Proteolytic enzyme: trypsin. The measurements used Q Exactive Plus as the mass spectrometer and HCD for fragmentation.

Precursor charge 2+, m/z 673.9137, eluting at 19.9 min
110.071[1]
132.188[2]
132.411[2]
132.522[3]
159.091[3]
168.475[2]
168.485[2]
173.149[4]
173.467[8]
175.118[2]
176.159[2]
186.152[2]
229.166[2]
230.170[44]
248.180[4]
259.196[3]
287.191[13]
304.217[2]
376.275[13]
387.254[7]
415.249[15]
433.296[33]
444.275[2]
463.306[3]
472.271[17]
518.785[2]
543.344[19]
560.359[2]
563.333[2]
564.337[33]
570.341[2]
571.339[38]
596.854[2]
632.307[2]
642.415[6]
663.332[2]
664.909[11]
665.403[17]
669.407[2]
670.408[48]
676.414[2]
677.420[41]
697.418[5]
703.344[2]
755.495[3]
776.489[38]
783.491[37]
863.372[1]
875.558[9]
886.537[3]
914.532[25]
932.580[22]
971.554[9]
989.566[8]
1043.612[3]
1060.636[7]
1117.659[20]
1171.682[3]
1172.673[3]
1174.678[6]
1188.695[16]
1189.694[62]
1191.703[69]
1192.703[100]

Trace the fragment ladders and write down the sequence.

The precursor appears at m/z 673.9137 with charge 2+; its neutral mass is 1345.813 Da.

y ions read from the C-terminal end; the starting point is water plus a proton (19.018):
y1 376.275: +357.257 = K(+229.16)
y2 433.296: +57.021 = G
y3 564.337: +131.041 = M
y4 677.420: +113.083 = L/I
y5 776.489: +99.069 = V
y6 875.558: +99.069 = V
y7 932.580: +57.022 = G
y8 1060.636: +128.056 = Q
Spacing between the final y ion and MH+: 286.18 = G with the terminal +229.16

Reading from the N-terminal end, the b series starts at a proton (1.007):
b1 287.191: +286.184 = G with the terminal +229.16
b2 415.249: +128.058 = Q
b3 472.271: +57.022 = G
b4 571.339: +99.068 = V
b5 670.408: +99.069 = V
b6 783.491: +113.083 = L/I
b7 914.532: +131.041 = M
b8 971.554: +57.022 = G
From the end of the b ladder to the whole peptide (MH+, less water): 357.26 = K(+229.16)

The spectrum matches (+229.16)-GQGVVLMGK(+229.16), whose calculated mass is 1345.816 Da. Telling L from I takes more than these masses.

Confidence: firm, 99%
Annotation: 230.17 tag ion, 259.20 a1, 287.19 b1, 376.28 y1, 387.25 a2, 415.25 b2, 433.30 y2, 444.28 a3, 472.27 b3, 543.34 a4, 564.34 y3, 571.34 b4, 642.42 a5, 664.91 precursor-H2O^2, 665.40 precursor-NH3^2, 670.41 b5, 677.42 y4, 755.50 a6, 776.49 y5, 783.49 b6, 875.56 y6, 886.54 a7, 914.53 b7, 932.58 y7, 971.55 b8, 1043.61 y8-NH3, 1060.64 y8